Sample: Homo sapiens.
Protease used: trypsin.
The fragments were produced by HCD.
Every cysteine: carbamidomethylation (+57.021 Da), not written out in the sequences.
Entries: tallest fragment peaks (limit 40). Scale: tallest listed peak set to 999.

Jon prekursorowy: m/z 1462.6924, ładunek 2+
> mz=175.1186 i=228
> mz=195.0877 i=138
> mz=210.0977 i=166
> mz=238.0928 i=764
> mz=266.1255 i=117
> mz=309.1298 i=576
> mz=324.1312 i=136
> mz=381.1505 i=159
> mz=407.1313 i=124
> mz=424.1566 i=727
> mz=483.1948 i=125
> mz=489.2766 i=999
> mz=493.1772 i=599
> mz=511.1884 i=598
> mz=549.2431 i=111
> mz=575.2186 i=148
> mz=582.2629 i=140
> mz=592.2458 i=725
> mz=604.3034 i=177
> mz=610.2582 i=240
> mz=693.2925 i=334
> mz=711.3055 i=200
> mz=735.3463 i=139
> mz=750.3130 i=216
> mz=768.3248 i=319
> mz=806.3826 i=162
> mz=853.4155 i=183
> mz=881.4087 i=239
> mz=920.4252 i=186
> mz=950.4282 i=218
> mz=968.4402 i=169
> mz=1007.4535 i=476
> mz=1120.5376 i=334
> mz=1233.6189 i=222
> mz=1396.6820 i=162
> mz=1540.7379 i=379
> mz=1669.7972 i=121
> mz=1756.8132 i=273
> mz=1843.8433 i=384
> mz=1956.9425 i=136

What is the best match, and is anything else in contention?
[+43.0058]-GHADSVTGLSLSSEGSYLLSNAMDNTVR, probability 99%

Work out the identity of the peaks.
489.2766 = y4; 238.0928 = b2; 424.1566 = b4; 592.2458 = b6-H2O; 493.1772 = b5-H2O; 511.1884 = b5; 309.1298 = b3; 1007.4535 = y9; 1843.8433 = y17; 1540.7379 = y14; 1120.5376 = y10; 693.2925 = b7-H2O; 768.3248 = b8; 1756.8132 = y16; 610.2582 = b6; 881.4087 = b9; 175.1186 = y1; 1233.6189 = y11; 950.4282 = b10-H2O; 750.3130 = b8-H2O; 711.3055 = b7; 920.4252 = y8; 853.4155 = a9; 604.3034 = y5; 968.4402 = b10; 210.0977 = a2; 806.3826 = y7; 1396.6820 = y12; 582.2629 = a6; 735.3463 = y6; 324.1312 = internal HAD; 1956.9425 = y18; 483.1948 = a5